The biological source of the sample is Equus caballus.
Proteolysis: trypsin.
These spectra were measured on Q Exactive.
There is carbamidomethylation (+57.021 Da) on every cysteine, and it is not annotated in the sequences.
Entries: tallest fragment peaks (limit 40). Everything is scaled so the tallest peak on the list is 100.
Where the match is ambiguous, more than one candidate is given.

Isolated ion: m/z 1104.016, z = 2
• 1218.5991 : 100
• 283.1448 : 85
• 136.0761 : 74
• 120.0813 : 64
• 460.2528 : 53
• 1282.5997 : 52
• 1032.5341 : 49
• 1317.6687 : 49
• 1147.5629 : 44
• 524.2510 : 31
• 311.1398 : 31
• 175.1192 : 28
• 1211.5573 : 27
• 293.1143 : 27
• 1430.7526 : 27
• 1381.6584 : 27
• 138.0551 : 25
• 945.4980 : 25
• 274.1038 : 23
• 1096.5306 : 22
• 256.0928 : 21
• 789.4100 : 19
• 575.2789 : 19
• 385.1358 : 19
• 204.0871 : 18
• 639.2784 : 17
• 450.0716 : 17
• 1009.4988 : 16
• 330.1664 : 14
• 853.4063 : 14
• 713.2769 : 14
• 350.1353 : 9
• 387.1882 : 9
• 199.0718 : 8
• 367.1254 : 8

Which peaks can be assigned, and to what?
* 175.1192 = y1+
* 524.2510 = y4+
* 639.2784 = y5+
* 853.4063 = y7+
* 1009.4988 = y9+
* 1096.5306 = y10+
* 1211.5573 = y11+
* 1282.5997 = y12+
* 1381.6584 = y13+
* 311.1398 = b2+
* 713.2769 = b6+
* 460.2528 = y4-CH4SO+
* 575.2789 = y5-CH4SO+
* 789.4100 = y7-CH4SO+
* 945.4980 = y9-CH4SO+
* 1032.5341 = y10-CH4SO+
* 1147.5629 = y11-CH4SO+
* 1218.5991 = y12-CH4SO+
* 1317.6687 = y13-CH4SO+
* 1430.7526 = y14-CH4SO+
* 283.1448 = a2+
* 256.0928 = internal EGS-H2O
* 274.1038 = internal EGS
* 293.1143 = internal YE
* 330.1664 = internal SEL
* 350.1353 = internal YEG
* 387.1882 = internal GSEL
* 120.0813 = F immonium
* 136.0761 = Y immonium

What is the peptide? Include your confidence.
FYEGSELVADSGVTIDTTM[+15.9949]R - 99%

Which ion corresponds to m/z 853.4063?
Peak m/z 853.4063 -> y7+: the last 7 residues (TIDTTMR), charge 1+.

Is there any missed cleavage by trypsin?
No, none.

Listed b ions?
b2 and b6.

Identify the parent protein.
Thrombospondin-4 (THBS4, F7E0P3), residues 898 to 917.